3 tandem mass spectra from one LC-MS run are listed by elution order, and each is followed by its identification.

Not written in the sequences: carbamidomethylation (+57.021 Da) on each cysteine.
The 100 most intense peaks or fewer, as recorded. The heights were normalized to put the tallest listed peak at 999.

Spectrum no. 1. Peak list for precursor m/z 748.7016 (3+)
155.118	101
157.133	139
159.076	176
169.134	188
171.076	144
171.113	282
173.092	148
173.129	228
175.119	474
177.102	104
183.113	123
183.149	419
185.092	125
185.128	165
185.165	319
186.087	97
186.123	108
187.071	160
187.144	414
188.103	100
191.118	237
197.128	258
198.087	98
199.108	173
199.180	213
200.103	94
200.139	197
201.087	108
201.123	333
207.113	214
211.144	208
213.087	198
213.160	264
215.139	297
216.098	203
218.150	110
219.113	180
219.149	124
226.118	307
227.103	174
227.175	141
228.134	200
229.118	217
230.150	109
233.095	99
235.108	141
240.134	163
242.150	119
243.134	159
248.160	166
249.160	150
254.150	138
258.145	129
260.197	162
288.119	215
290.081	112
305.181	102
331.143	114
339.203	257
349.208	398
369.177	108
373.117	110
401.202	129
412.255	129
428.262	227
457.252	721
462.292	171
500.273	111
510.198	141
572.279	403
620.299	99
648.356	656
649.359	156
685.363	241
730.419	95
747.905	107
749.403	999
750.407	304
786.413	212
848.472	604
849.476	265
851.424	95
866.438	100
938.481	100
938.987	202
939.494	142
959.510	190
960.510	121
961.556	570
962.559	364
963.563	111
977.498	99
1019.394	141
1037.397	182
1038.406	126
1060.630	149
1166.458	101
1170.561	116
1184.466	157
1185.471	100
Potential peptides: {"VACETASCTGFVLVTGEITTK": "99%"}
Matched intensity: 27%
Fragment annotation: 248.160 y2 | 349.208 y3 | 462.292 y4 | 648.356 y6 | 848.472 y8 | 961.556 y9 | 1060.630 y10 | 171.113 b2 | 331.143 b3 | 1037.397 b10 | 1184.466 b11 | 230.150 y2-H2O | 1019.394 b10-H2O | 1166.458 b11-H2O | 240.134 int(VTG-H2O) | 258.145 int(VTG) | 288.119 int(TGE) | 401.202 int(TGEI) | 649.359 y6 13C | 849.476 y8 13C | 962.559 y9 13C | 963.563 y9 13C2 | 1038.406 b10 13C | 1185.471 b11 13C

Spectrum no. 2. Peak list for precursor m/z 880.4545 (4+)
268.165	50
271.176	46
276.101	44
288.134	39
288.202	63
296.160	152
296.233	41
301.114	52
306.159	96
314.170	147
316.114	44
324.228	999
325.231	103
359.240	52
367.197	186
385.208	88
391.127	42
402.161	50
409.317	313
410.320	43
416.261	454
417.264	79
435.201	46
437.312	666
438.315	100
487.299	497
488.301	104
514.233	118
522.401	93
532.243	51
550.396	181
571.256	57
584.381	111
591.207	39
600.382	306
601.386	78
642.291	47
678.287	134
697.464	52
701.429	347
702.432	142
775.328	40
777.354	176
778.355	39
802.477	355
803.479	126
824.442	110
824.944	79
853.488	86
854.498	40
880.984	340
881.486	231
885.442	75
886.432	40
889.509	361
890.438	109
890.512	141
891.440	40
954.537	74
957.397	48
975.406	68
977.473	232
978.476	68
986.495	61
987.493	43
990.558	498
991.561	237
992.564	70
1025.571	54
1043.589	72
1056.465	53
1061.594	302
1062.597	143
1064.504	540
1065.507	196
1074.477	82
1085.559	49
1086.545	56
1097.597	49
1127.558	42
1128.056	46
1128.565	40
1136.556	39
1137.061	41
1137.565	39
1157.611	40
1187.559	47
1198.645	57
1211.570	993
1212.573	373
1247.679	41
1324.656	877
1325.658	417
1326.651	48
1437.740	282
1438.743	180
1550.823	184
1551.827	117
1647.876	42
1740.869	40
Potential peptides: {"EALAM(+15.99)GADEAVLVTDRVLGGADTWATSTTIAGALR": "99%"}
Matched intensity: 39%
Fragment annotation: 288.202 y2 | 359.240 y3 | 416.261 y4 | 487.299 y5 | 600.382 y6 | 701.429 y7 | 802.477 y8 | 889.509 y9 | 990.558 y10 | 1061.594 y11 | 1247.679 y12 | 314.170 b3 | 385.208 b4 | 532.243 b5 | 775.328 b8 | 975.406 b10 | 1074.477 b11 | 1187.559 b12 | 1136.556 b23++ | 271.176 y2-NH3 | 1043.589 y11-H2O | 1157.611 y23-H2O++ | 296.160 b3-H2O | 367.197 b4-H2O | 514.233 b5-H2O | 571.256 b6-H2O | 642.291 b7-H2O | 957.397 b10-H2O | 1056.465 b11-H2O | 1127.558 b23-H2O++ | 276.101 int(AM(+15.99)G) | 301.114 int(GGAD) | 316.114 int(ADE) | 391.127 int(M(+15.99)GAD) | 417.264 y4 13C | 488.301 y5 13C | 601.386 y6 13C | 702.432 y7 13C | 803.479 y8 13C | 890.512 y9 13C | 991.561 y10 13C | 992.564 y10 13C2 | 1062.597 y11 13C | 1128.056 b23-H2O++ 13C | 1128.565 b23-H2O++ 13C2 | 1137.061 b23++ 13C | 1137.565 b23++ 13C2

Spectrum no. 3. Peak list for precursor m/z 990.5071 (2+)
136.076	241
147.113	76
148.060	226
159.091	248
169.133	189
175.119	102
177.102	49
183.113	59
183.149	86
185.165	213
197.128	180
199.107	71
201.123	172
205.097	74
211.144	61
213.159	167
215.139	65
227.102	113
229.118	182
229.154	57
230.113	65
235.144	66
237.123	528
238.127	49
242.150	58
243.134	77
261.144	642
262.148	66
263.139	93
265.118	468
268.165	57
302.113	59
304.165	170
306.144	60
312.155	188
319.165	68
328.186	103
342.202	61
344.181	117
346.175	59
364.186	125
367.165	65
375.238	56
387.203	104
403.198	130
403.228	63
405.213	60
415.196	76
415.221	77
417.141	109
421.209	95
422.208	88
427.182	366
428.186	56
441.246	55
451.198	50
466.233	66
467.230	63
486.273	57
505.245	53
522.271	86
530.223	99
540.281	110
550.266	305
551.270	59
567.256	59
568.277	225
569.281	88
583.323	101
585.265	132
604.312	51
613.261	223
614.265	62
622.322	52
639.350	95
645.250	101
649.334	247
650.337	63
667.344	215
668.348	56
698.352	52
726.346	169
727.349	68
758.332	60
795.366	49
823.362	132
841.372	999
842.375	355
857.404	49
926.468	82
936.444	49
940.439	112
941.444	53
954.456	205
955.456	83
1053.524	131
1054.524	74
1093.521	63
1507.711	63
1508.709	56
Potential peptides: {"TYVGFVPVDDWLDLVIE": "99%"}
Matched intensity: 50%
Fragment annotation: 148.060 y1 | 261.144 y2 | 265.118 b2 | 364.186 b3 | 421.209 b4 | 568.277 b5 | 667.344 b6 | 1093.521 b10 | 1507.711 b13 | 243.134 y2-H2O | 342.202 y3-H2O | 346.175 b3-H2O | 403.198 b4-H2O | 550.266 b5-H2O | 649.334 b6-H2O | 237.123 a2 | 540.281 a5 | 639.350 a6 | 304.165 int(VGF) | 312.155 int(PVD) | 328.186 int(DLV) | 415.196 int(DWL) | 417.141 int(DDW) | 427.182 int(PVDD) | 467.230 int(YVGF) | 530.223 int(DDWL) | 613.261 int(PVDDW) | 726.346 int(PVDDWL) | 136.076 imm(Y) | 159.091 imm(W) | 238.127 a2 13C | 262.148 y2 13C | 428.186 int(PVDD) 13C | 551.270 b5-H2O 13C | 569.281 b5 13C | 614.265 int(PVDDW) 13C | 650.337 b6-H2O 13C | 668.348 b6 13C | 727.349 int(PVDDWL) 13C | 1508.709 b13 13C

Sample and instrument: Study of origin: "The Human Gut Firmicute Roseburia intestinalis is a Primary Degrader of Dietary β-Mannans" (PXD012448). The sample was sourced from Roseburia intestinalis L1-82. The sample: strain: L1-82; genome: PRJNA30005; medium: YCFA with 0.5% glucose; time: mid-exponential phase. Cleavage enzyme: trypsin. Run on Q Exactive, fragmented with HCD.